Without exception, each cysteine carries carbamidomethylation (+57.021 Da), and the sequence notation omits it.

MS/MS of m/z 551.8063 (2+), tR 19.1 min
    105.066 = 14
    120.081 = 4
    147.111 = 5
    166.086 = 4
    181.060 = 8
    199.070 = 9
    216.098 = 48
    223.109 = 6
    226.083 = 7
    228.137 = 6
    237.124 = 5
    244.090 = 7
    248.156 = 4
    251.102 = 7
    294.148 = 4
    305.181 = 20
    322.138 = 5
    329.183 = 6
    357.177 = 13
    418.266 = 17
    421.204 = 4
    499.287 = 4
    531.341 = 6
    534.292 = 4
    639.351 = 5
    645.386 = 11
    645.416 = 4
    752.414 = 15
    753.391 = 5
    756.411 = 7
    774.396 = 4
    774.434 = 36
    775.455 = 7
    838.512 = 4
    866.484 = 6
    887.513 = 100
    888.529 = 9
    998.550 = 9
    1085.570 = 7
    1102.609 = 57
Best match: SQIENLLGTK
Estimated confidence: 0.99
Modified residues: none
Precursor error: -4.5 ppm
Bond coverage: 8 of 9
Measured neutral mass: 1101.598 Da
Ions assigned: 147.11 y(1) +K; 248.16 y(2) +T; 305.18 y(3) +G; 418.27 y(4) +L; 531.34 y(5) +L; 645.39 y(6) +N; 774.43 y(7) +E; 887.51 y(8) +I; 216.10 b(2) +SQ; 329.18 b(3) +I; 756.41 y(7)-H2O; 998.55 y(9)-NH3; 499.29 y(9)-H2O 2+; 199.07 b(2)-NH3; 1102.61 parent; 226.08 EN-H2O internal; 228.14 NL internal; 244.09 EN internal; 357.18 IEN internal; 888.53 y(8) isotope

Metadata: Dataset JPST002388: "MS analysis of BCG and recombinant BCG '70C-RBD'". Conditions of this sample: organism: Mycobacterium bovis BCG; medium: Sauton medium; extract: SDS-PAGE gel band, in-gel trypsin digest. The proteins underwent trypsin digestion. Data acquired on TripleTOF 5600.